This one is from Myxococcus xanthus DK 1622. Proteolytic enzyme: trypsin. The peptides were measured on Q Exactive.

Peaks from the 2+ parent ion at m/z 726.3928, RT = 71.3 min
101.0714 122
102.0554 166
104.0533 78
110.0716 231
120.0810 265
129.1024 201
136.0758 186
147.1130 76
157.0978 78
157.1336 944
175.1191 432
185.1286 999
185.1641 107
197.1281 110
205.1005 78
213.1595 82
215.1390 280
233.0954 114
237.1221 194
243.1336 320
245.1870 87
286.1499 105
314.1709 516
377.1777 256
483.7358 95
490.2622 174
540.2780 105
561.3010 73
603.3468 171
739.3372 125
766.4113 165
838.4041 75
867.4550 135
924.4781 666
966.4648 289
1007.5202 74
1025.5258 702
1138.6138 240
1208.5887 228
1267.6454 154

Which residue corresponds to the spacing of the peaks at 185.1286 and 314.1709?
A difference of 129.0423 is observed; it matches glutamate (E), residue mass 129.0426.

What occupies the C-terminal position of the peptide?
Arginine (R).

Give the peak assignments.
imm E (102.0554) | imm Y (136.0758) | a2 (157.1336) | y1 (175.1191) | b2 (185.1286) | internal LT-H2O (197.1281) | internal LT (215.1390) | internal LE (243.1336) | b3 (314.1709) | y3 (377.1777) | y4 (490.2622) | y10-NH3++ (561.3010) | y5 (603.3468) | y6 (766.4113) | y7 (867.4550) | y8 (924.4781) | y9-H2O (1007.5202) | y9 (1025.5258) | y10 (1138.6138) | y11 (1267.6454)

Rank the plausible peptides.
ALELTGTYLISDR 99%

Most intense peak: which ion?
Ion: b2. m/z: 185.1286. Corresponds to the first 2 residues (AL), charge 1+.